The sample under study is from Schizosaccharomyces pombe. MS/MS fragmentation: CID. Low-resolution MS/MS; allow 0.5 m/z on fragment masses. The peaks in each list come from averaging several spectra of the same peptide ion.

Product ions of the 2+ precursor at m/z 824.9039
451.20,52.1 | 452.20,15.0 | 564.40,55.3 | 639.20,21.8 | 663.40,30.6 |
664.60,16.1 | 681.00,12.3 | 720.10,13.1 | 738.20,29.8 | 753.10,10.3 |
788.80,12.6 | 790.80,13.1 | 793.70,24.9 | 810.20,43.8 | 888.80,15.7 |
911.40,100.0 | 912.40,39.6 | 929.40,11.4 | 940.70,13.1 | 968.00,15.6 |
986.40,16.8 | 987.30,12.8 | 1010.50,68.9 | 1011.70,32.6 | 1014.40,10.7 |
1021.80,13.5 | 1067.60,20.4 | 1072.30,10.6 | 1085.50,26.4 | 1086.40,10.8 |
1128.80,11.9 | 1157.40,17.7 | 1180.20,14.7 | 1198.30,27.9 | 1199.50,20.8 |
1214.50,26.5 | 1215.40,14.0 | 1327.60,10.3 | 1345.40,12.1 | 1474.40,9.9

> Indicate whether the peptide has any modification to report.
The answer is no.

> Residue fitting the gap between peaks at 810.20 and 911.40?
The gap comes to 101.20. The residue that fits is threonine (T), residue mass 101.05.

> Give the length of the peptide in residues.
Residue count: 14.

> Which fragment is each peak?
451.20 -> y3, 452.20 -> y3 M+1, 564.40 -> y4, 639.20 -> b6, 663.40 -> y5, 664.60 -> y5 M+1, 720.10 -> b7-H2O, 738.20 -> b7, 810.20 -> y6, 911.40 -> y7, 912.40 -> y7 M+1, 986.40 -> b9, 987.30 -> b9 M+1, 1010.50 -> y8, 1085.50 -> b10, 1086.40 -> b10 M+1, 1157.40 -> y9, 1198.30 -> b11, 1199.50 -> b11 M+1, 1214.50 -> y10, 1215.40 -> y10 M+1, 1327.60 -> b12-H2O, 1345.40 -> b12, 1474.40 -> b13

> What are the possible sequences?
GDDFGFVTFVLFER, 0.99

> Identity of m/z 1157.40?
The peak at m/z 1157.40 comes from y9, that is, the last 9 residues (FVTFVLFER), charge 1+.

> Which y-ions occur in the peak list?
y3, y4, y5, y6, y7, y8, y9 and y10.

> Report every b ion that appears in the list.
b6, b7, b9, b10, b11, b12 and b13.

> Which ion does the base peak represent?
m/z 911.40 corresponds to y7, i.e. the last 7 residues (TFVLFER), charge 1+.